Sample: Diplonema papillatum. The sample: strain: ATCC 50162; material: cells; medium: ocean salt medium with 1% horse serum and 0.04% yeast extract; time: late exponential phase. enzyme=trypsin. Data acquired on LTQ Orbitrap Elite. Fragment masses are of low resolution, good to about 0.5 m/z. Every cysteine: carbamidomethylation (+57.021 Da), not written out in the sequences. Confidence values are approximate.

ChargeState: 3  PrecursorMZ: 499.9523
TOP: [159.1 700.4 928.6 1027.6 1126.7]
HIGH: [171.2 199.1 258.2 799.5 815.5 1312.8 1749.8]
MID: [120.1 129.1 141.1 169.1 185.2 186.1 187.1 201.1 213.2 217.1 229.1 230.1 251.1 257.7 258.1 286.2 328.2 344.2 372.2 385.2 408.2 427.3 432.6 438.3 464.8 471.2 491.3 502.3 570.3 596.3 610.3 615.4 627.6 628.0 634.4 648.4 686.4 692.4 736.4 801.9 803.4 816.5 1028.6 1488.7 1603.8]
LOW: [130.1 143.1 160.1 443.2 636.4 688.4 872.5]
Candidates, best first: no reliable match